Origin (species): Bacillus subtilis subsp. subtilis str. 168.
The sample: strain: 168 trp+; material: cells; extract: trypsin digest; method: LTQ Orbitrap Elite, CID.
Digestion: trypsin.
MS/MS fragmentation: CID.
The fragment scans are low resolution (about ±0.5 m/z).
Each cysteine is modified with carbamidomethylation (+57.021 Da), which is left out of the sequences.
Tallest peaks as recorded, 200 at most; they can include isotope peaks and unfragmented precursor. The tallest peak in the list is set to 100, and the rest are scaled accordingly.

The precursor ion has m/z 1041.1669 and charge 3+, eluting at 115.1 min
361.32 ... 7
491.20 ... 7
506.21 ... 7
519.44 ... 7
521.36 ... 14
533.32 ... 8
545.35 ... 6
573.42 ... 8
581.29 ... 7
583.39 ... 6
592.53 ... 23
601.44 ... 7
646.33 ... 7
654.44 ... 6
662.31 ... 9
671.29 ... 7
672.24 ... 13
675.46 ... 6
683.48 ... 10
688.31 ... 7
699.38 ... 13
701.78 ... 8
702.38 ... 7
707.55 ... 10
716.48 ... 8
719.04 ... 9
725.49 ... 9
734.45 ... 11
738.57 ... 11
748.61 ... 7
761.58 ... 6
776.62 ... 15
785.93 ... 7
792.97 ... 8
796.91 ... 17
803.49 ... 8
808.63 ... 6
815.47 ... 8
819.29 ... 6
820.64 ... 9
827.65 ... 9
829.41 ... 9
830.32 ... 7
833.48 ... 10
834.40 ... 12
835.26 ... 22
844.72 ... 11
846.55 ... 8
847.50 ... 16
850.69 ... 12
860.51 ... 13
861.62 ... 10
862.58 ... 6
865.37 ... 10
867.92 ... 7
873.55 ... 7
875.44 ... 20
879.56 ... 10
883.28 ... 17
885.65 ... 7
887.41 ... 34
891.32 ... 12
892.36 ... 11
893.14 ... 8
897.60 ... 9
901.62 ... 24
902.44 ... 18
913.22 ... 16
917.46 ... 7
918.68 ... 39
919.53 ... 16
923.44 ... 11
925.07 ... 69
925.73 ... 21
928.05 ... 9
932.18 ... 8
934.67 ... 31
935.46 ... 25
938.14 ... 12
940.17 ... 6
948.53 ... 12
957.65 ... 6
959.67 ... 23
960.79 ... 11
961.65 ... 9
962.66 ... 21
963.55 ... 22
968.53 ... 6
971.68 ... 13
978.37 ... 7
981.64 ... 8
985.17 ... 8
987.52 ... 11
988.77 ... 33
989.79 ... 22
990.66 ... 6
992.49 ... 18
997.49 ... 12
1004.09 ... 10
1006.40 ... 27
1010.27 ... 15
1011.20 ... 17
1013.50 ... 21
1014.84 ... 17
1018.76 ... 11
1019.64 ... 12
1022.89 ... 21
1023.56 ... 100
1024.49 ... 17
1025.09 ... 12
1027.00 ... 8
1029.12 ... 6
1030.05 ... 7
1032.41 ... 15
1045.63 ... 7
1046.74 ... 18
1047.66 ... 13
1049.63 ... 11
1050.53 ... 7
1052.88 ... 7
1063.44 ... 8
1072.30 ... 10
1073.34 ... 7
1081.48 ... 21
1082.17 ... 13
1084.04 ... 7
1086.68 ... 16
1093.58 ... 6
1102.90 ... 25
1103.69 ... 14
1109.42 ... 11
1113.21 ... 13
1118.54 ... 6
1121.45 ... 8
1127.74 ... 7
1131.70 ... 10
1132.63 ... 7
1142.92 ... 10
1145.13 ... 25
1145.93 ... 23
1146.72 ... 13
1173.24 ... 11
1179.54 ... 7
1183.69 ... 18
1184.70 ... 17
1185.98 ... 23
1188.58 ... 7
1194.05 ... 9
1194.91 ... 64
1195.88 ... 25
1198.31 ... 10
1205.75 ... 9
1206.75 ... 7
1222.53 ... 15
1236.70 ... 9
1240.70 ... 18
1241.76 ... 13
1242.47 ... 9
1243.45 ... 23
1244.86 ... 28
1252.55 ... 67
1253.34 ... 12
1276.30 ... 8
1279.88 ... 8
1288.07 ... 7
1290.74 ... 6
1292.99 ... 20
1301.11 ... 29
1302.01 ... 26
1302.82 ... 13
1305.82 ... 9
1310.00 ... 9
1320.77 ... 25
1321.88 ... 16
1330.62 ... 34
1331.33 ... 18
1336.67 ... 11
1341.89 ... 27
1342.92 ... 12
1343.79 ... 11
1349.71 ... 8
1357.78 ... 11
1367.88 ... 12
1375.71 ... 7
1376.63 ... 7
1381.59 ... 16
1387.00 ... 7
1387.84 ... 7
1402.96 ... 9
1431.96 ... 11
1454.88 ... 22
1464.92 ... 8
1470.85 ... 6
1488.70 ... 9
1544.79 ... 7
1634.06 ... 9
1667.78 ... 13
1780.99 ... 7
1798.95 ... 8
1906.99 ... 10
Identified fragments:
mz,ion
361.32,y3+ +TLK
521.36,y4+ +C
918.68,y8+
1046.74,y10+ +GA
1183.69,y11+ +H
1240.70,y12+ +G
1341.89,y13+ +T
1454.88,y14+ +I
1145.13,y21++
1194.91,y22++ +V
1252.55,y23++ +D
1330.62,y25++ +GV
887.41,y25+++
1387.00,y26++ +L
925.07,y26+++
734.45,b7+
833.48,b8+ +V
1205.75,b11+ +KED
1320.77,b12+ +D
1667.78,b15+ +TMD
834.40,b15++
1780.99,b16+ +I
891.32,b16++
1102.90,b21++
1244.86,b24++ +GNL
1381.59,b26++ +IC
1431.96,b27++ +T
971.68,y9-H2O+
716.48,b7-H2O+
901.62,y17++ or y8-NH3+
919.53,y8+ 13C
1047.66,y10+ 13C
1184.70,y11+ 13C
1206.75,b11+ 13C
1241.76,y12+ 13C
1321.88,b12+ 13C
1342.92,y13+ 13C
Peptide: FSDLGVDVKEDDTMDITGHGAGNLICTLK
Match probability: 0.99
Close rivals: none found
Mods: only the fixed ones; Molecular formula: C132H213N35O48S2; Calculated monoisotopic mass: 3120.4744 Da; Mass error: +1.4 ppm; Matched intensity: 29%; Cleavages seen: 17 of 28; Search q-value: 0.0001; Taxon: Bacillus subtilis; Order not shown by the fragments: F1-D3, G5-V6, K9-D11, T13-D15, G20-A21, G22-L24, L28-K29